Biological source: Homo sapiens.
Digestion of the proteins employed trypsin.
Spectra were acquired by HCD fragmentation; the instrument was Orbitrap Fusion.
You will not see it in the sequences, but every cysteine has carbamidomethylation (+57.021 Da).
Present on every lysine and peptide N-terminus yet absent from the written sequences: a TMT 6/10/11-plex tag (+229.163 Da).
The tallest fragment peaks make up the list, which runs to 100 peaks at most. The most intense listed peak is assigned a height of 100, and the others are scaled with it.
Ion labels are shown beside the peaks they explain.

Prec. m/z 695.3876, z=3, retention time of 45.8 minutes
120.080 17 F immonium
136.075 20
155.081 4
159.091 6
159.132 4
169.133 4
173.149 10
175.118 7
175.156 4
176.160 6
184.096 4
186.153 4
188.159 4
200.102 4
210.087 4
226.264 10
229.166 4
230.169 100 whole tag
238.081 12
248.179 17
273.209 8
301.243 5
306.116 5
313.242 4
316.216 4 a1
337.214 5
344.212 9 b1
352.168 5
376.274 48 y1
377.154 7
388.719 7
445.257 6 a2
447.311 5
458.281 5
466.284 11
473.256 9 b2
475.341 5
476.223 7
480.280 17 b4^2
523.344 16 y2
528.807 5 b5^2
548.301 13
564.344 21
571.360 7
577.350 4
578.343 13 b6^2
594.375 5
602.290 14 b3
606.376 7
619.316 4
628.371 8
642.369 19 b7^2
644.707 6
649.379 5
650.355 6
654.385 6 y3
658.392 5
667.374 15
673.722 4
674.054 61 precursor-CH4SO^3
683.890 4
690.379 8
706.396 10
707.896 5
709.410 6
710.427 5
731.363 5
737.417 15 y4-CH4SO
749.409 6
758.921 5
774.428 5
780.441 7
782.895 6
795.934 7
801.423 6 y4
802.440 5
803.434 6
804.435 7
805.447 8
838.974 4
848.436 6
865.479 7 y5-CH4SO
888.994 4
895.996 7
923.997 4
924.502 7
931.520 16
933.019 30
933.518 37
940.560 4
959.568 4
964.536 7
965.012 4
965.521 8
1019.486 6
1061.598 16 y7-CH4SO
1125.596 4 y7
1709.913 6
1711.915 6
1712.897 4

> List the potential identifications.
NEEKPVQM[+15.9949]MFK - 90%; or NEEKPVQMM[+15.9949]FK - 10%
The doubt is over which residue is modified.